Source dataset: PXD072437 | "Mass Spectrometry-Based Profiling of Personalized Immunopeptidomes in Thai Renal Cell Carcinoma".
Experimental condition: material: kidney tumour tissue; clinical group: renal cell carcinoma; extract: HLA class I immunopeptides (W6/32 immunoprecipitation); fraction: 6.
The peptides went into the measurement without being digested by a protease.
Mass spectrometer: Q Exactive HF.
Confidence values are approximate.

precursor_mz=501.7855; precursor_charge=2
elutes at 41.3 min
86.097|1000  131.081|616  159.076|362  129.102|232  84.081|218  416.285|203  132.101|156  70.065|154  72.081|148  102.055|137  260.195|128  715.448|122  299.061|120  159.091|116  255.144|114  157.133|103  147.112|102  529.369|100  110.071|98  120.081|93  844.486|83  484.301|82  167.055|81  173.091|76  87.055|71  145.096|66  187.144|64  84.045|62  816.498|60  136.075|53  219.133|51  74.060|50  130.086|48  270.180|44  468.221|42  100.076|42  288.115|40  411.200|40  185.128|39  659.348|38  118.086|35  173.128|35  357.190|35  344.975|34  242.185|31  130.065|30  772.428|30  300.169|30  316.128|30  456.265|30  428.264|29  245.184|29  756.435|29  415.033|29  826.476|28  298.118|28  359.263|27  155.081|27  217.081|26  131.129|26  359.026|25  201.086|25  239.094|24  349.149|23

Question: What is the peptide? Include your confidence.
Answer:
1) SAEWLGVLK [0.99]

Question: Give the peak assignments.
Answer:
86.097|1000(immonium L/I)  131.081|616(a2)  159.076|362(b2)  129.102|232(y1-H2O)  84.081|218(immonium K-NH3)  416.285|203(y4)  132.101|156(unknown)  70.065|154(unknown)  72.081|148(immonium V)  102.055|137(immonium E)  260.195|128(y2)  715.448|122(y6)  299.061|120(unknown)  159.091|116(immonium W)  255.144|114(unknown)  157.133|103(unknown)  147.112|102(y1)  529.369|100(y5)  110.071|98(unknown)  120.081|93(unknown)  844.486|83(y7)  484.301|82(unknown)  167.055|81(unknown)  173.091|76(AE-CO internal)  87.055|71(unknown)  145.096|66(unknown)  187.144|64(unknown)  84.045|62(immonium E-H2O)  816.498|60(unknown)  136.075|53(unknown)  219.133|51(unknown)  74.060|50(unknown)  130.086|48(y1-NH3)  270.180|44(LGV internal)  468.221|42(unknown)  100.076|42(unknown)  288.115|40(b3)  411.200|40(unknown)  185.128|39(unknown)  659.348|38(unknown)  118.086|35(unknown)  173.128|35(unknown)  357.190|35(WLG internal)  344.975|34(unknown)  242.185|31(y2-H2O)  130.065|30(unknown)  772.428|30(unknown)  300.169|30(WL internal)  316.128|30(EW internal)  456.265|30(unknown)  428.264|29(unknown)  245.184|29(unknown)  756.435|29(unknown)  415.033|29(unknown)  826.476|28(y7-H2O)  298.118|28(EW-H2O internal)  359.263|27(y3)  155.081|27(unknown)  217.081|26(unknown)  131.129|26(unknown)  359.026|25(unknown)  201.086|25(AE internal)  239.094|24(unknown)  349.149|23(unknown)

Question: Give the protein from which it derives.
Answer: Mediator of RNA polymerase II transcription subunit 12 (MED12, Q93074), residues 1089 to 1097.

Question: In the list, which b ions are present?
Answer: b2 and b3.

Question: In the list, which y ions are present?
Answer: y1, y2, y3, y4, y5, y6 and y7.